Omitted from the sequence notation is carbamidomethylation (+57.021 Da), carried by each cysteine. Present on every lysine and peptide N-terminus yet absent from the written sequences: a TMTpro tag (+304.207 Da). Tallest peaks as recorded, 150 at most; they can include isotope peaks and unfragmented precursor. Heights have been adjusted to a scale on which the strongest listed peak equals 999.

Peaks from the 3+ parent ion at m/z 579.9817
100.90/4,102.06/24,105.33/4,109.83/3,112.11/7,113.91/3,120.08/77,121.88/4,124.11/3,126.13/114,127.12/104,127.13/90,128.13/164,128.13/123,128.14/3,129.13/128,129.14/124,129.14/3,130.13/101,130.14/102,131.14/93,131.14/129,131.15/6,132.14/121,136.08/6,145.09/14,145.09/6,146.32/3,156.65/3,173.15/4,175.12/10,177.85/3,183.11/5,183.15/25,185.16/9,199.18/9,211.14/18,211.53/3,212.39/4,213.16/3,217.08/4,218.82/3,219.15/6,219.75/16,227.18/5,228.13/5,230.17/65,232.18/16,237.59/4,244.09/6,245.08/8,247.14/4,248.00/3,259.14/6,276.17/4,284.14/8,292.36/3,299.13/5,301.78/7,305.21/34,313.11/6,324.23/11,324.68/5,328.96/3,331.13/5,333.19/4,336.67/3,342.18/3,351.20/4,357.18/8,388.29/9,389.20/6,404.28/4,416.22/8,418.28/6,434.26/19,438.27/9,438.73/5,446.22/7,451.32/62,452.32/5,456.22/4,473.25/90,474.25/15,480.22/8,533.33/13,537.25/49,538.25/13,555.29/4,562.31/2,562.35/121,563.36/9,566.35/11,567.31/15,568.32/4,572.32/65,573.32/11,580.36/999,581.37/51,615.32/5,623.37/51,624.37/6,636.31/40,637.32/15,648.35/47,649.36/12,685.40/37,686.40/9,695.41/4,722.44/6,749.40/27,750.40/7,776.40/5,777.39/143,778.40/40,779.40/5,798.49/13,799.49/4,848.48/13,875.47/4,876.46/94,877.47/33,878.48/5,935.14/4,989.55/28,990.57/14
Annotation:
y1: 175.12
y2: 276.17
y4: 480.22
y5: 537.25
y6: 636.31
y7: 749.40
b1: 434.26
b2: 533.33
b3: 648.35
b4: 777.39
b5: 876.46
b6: 989.55
y2-NH3: 259.14
y4-CH4SO: 416.22
y5-CH4SO: 473.25
y6-CH4SO: 572.32
y7-CH4SO: 685.40
immonium E: 102.06
cleaved tag: 305.21
reporter: 126.13
reporter: 127.12
reporter: 127.13
reporter: 128.13
reporter: 128.13
reporter: 128.14
reporter: 129.13
reporter: 129.14
reporter: 129.14
reporter: 130.13
reporter: 130.14
reporter: 131.14
reporter: 131.14
reporter: 131.15
reporter: 132.14
y5-CH4SO iso1: 474.25
y5 iso1: 538.25
y6-CH4SO iso1: 573.32
y6 iso1: 637.32
b3 iso1: 649.36
y7-CH4SO iso1: 686.40
y7 iso1: 750.40
b4 iso1: 778.40
b4 iso2: 779.40
b5 iso1: 877.47
Proposed peptide: EVDEVLLVGGM(+15.99)TR
Confidence: confident, 99%
Modified residues: oxidation on M11 | Elemental formula: C68[13C]7H129N17[15N]2O25S | Error: -4.1 ppm | Explained intensity: 55% | Cleavages seen: 11 of 12 | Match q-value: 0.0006 | Measured neutral mass: 1736.923 Da | Order not shown by the fragments: G10-M11

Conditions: Taxonomy: Arabidopsis thaliana. Experimental condition: material: seedlings; medium: MS solid medium. Proteins were cut into peptides with trypsin. Mass spectrometer Q Exactive HF, fragmentation HCD.